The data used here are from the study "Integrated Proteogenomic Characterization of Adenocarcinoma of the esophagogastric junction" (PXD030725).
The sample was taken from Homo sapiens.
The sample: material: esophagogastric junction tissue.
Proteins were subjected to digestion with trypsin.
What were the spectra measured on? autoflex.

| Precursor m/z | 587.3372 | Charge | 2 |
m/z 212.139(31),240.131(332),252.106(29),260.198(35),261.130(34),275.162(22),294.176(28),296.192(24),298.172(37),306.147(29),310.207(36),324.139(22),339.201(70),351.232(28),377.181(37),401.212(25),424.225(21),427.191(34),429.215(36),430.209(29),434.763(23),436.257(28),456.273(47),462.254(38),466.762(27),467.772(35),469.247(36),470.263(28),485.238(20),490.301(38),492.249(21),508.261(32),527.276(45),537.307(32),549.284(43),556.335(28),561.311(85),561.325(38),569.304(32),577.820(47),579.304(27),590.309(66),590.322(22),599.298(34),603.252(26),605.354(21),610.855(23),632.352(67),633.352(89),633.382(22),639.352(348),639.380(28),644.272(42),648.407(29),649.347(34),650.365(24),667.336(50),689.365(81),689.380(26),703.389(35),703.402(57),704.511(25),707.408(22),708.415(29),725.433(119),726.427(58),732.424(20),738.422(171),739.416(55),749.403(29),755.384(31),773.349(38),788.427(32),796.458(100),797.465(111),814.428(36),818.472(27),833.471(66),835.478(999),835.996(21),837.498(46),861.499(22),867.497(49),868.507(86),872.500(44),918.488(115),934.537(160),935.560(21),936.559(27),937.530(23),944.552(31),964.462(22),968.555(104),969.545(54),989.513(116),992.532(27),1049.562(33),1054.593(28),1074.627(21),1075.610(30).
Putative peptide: [+26.0157]-VNVPVIGGHAGK [0.80]
Precursor neutral mass: 1172.660 Da
Explained peaks: a2 212.139 | b2 240.131 | internal GGH 252.106 | internal VPV 296.192 | b3 339.201 | b4 436.257 | y10++ 467.772 | y5 469.247 | internal PVIGGH 561.311 | y7 639.352 | b6 648.407 | y8 738.422 | y9 835.478 | y10 934.537